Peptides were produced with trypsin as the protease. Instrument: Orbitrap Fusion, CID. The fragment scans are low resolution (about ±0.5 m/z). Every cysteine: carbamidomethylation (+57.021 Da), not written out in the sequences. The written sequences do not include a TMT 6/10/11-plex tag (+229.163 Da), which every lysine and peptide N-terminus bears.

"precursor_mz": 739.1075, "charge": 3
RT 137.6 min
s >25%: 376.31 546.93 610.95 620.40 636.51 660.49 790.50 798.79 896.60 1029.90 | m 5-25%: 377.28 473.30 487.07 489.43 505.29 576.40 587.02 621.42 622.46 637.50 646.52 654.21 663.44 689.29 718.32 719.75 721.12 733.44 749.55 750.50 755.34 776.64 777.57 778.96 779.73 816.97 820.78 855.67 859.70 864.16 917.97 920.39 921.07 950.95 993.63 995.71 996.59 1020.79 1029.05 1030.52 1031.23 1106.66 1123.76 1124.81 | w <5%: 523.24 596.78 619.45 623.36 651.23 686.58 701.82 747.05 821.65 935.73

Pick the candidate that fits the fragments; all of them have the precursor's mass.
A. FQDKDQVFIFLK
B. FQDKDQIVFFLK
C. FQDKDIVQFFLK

A
Per candidate, the matched b and y ions number 19 for A, 16 for B and 14 for C.

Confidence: 99%
Annotation:
| m/z | ion |
|---|---|
| 376.31 | y1 |
| 489.43 | y2 |
| 505.29 | b2 |
| 546.93 | b5(2+) |
| 610.95 | b6(2+) or y8-H2O(2+) |
| 619.45 | y3-NH3 |
| 620.40 | b3 |
| 621.42 | b3 isotope |
| 636.51 | y3 |
| 637.50 | y3 isotope |
| 660.49 | b7(2+) |
| 749.55 | y4 |
| 750.50 | y4 isotope |
| 790.50 | b9(2+) |
| 798.79 | y9(2+) |
| 864.16 | b10(2+) |
| 896.60 | y5 |
| 920.39 | y11(2+) or b11(2+) |
| 995.71 | y6 |
| 1123.76 | y7 |
| 1124.81 | y7 isotope |